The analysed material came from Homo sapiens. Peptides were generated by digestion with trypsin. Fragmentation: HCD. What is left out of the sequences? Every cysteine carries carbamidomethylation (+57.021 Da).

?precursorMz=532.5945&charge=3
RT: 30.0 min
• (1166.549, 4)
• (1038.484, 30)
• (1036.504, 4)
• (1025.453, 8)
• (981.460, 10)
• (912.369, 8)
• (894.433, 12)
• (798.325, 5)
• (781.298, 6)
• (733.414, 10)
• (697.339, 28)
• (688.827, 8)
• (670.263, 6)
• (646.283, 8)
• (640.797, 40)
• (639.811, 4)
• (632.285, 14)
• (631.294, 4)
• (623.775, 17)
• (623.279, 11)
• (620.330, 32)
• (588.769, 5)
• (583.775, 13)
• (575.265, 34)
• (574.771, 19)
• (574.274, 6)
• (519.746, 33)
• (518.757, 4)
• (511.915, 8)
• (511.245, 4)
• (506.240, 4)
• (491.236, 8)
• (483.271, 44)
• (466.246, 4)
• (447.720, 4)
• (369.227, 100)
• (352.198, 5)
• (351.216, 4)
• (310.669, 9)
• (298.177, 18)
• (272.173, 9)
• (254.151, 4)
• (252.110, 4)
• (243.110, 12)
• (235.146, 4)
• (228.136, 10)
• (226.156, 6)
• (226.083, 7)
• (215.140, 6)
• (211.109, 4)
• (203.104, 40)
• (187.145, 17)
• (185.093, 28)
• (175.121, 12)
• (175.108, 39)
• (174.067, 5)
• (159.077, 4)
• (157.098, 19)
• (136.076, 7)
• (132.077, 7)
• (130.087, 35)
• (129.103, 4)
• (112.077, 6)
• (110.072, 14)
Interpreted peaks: immonium H = 110.072, a(2) = 175.108, y(1) = 175.121, b(2)-H2O = 185.093, int. TL-CO = 187.145, b(2) = 203.104, int. TL = 215.140, int. LN = 228.136, int. NQ = 243.110, y(2) = 272.173, b(3)-H2O = 298.177, y(3)-H2O = 351.216, y(3)-NH3 = 352.198, y(3) = 369.227, y(7)++ = 447.720, y(4)-H2O = 466.246, y(8)++ = 491.236, y(9)++ = 519.746, y(10)-H2O++ = 574.771, y(10)-NH3++ = 575.265, y(10)++ = 583.775, y(11)-NH3++ = 632.285, y(11)++ = 640.797, y(12)-NH3++ = 688.827, y(12)++ = 697.339, y(7) = 894.433, y(8) = 981.460, y(9) = 1038.484, y(10) = 1166.549
Candidates:
#1 TTLNQGSCLHN(+0.98)PPR (moderate)
#2 TTLNQ(+0.98)GSCLHNPPR (very low)